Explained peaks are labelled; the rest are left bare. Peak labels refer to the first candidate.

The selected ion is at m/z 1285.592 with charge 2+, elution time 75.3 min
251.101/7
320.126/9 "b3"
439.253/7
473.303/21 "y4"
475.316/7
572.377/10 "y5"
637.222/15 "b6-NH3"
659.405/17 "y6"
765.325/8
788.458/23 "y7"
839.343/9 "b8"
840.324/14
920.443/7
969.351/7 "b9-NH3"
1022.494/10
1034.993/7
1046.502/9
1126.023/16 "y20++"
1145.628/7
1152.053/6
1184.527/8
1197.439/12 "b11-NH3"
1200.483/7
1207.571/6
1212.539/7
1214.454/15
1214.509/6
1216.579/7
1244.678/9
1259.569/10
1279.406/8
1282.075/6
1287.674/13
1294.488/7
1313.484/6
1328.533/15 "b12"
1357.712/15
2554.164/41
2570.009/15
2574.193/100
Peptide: GFDYGNNAM[+15.9949]DINPEDIESVNVLK (fairly high, 90%)
Monoisotopic mass: 2569.1642 Da
Share of listed intensity explained: 29%
Bond coverage: 7 of 22
Protein: SusC-like TonB-dependent receptor (Fjoh_0403, A5FMY7)
Protein's organism: Flavobacterium johnsoniae
Observed mass: 2569.169 Da
Residues the ladder does not order: G1-D3, Y4-A8, M9-N12, P13-I16, N20-K23

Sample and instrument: Taxon: Flavobacterium johnsoniae. The sample: medium: CYE medium. Protein cleavage by trypsin. The spectra were recorded on timsTOF Pro.